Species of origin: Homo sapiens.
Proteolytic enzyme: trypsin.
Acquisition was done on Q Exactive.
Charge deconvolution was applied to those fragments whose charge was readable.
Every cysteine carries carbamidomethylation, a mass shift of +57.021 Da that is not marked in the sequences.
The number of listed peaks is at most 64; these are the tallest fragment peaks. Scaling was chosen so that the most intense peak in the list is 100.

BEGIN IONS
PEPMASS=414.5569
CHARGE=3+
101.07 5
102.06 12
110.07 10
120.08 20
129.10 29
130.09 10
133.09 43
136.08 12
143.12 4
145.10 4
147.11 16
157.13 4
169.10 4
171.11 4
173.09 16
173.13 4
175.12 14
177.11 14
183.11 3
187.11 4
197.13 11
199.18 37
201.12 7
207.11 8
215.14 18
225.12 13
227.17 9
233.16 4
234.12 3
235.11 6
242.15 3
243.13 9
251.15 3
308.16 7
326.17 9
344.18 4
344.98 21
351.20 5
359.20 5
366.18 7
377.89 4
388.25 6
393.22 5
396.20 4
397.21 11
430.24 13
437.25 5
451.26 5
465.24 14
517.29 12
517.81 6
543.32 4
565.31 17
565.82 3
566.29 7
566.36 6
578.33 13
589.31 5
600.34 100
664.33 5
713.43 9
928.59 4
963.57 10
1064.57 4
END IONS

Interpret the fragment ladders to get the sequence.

For the precursor at m/z 414.5569 in charge state 3+, the neutral mass is 1240.649 Da.

Reading from the C-terminal end, the y series starts at water plus a proton (19.018):
y1 147.11: +128.09 = K
y3 388.25: +241.14 = perhaps L/I + Q (order unknown)
y4 517.29: +129.04 = E
y5 664.33: +147.04 = M(+15.99)
What is left from the last y ion to MH+: 577.33 = a gap that this step does not resolve

b ions read from the N-terminal end; the starting point is a proton (1.007):
b2 251.15: +250.14 = perhaps H + L/I (order unknown)
b3 366.18: +115.03 = D
b4 465.24: +99.06 = V
b5 578.33: +113.09 = L/I

Partial sequence: (250.14 Da)DVLM(ox)E(241.14 Da)K. Read L as L or I.

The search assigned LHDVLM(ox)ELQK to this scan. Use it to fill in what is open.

LH weighs 250.143, for the gap of 250.14.
LQ weighs 241.143, for the gap of 241.14.
Total: 1240.649 Da calculated, 1240.649 Da from the precursor.

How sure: 99%
Fragment assignments:
  101.07 Q immonium
  102.06 E immonium
  110.07 H immonium
  129.10 y1-H2O
  130.09 y1-NH3
  147.11 y1
  251.15 b2
  366.18 b3
  388.25 y3
  393.22 parent-CH4SO+++
  437.25 a4
  465.24 b4
  517.29 y4
  578.33 b5
  664.33 y5
  1064.57 y9-CH4SO